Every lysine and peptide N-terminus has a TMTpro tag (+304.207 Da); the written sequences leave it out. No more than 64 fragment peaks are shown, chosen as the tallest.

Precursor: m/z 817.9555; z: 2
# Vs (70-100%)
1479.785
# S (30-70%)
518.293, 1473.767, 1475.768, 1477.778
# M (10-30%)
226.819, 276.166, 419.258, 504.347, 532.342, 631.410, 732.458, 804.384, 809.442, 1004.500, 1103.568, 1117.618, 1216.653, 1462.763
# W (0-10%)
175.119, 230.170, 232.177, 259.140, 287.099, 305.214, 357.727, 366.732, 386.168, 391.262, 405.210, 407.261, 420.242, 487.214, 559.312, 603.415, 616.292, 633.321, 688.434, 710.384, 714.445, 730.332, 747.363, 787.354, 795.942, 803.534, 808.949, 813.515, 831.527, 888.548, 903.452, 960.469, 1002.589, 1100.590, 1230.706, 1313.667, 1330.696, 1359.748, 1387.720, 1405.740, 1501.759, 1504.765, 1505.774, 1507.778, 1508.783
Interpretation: NIVTVGNDIETR (almost certain)
Modified residues: only the fixed ones
Chemical formula: C63[13C]7H120N18[15N]2O24
Mass error: +0.3 ppm
Intensity explained: 54%
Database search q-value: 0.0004
Precursor neutral mass: 1633.896 Da
Fragment ions: y4 = 518.293, y2 = 276.166, b1 = 419.258, y10 = 1103.568, b3 = 631.410, b2 = 532.342, y9 = 1004.500, b4 = 732.458, b8 = 1117.618, parent-NH3++ = 809.442, y7 = 804.384, y11 = 1216.653, a2 = 504.347, y1 = 175.119, y8 = 903.452, parent-H2O++ = 808.949, b5 = 831.527, b10 = 1359.748, b5-H2O = 813.515, b4-H2O = 714.445, cleaved tag = 305.214, y2-NH3 = 259.140, y3 = 405.210, a1 = 391.262, y5 = 633.321, b6 = 888.548, b9 = 1230.706, y7-NH3 = 787.354, y6-NH3 = 730.332, y5-NH3 = 616.292, a3 = 603.415, b8-NH3 = 1100.590, b7 = 1002.589, internal GND = 287.099, y6 = 747.363, internal VGND = 386.168, a5 = 803.534

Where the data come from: Cleavage enzyme: trypsin. The mass spectrometer was Orbitrap Fusion Lumos.